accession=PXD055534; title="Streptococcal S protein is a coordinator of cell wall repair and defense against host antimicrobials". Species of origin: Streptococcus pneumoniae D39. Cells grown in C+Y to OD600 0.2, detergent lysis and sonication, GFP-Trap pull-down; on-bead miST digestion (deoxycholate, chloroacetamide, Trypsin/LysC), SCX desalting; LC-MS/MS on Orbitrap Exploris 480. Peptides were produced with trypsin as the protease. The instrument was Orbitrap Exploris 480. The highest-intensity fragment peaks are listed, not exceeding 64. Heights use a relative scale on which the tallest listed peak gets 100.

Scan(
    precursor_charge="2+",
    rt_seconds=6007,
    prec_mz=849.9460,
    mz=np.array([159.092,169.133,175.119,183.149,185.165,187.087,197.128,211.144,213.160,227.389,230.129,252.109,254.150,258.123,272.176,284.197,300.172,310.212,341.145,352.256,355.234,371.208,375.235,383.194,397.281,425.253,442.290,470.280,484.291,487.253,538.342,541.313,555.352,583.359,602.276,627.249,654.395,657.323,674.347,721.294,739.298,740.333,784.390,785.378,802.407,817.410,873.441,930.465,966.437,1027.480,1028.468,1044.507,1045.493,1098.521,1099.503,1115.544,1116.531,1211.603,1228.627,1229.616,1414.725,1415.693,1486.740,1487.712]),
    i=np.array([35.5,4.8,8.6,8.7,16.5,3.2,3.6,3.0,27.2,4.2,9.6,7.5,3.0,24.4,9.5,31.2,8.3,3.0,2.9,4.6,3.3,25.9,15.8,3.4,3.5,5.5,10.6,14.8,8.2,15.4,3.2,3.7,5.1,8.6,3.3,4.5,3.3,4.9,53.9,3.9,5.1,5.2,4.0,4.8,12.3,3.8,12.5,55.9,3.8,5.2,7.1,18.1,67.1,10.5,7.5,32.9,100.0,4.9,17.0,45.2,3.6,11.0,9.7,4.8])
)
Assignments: 175.119 = y1+ +R, 375.235 = y3+ +TV, 674.347 = y6+ +PSD, 802.407 = y7+ +Q, 873.441 = y8+ +A, 930.465 = y9+ +G, 1045.493 = y10+ +N(+0.98), 1116.531 = y11+ +A, 1229.616 = y12+ +L, 1415.693 = y13+ +W, 1486.740 = y14+ +A, 213.160 = b2+ +VL, 284.197 = b3+ +A, 470.280 = b4+ +W, 583.359 = b5+ +L, 654.395 = b6+ +A, 657.323 = y6-NH3+, 784.390 = y7-H2O+, 785.378 = y7-NH3+, 1027.480 = y10-H2O+, 1028.468 = y10-NH3+, 1098.521 = y11-H2O+, 1099.503 = y11-NH3+, 1211.603 = y12-H2O+, 185.165 = a2+, 230.129 = int(AW-CO), 258.123 = int(AW), 272.176 = int(WL-CO), 300.172 = int(WL), 371.208 = int(LAW), 484.291 = int(LAWL), 159.092 = W immonium
Best match: VLAWLAN(+0.98)GAQPSDTVR
Match probability: 99%
Alternatives: none
Modified residues: deamidation on N7 | Molecular formula: C75H119N21O24 | Error: +2.2 ppm | Explained intensity: 76% | Backbone bonds with an ion: 11 of 15 | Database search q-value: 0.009 | Protein: Small ribosomal subunit protein bS16 (rpsP, Q04LD0) | Position in protein: 56-71 | Neutral mass: 1697.877 Da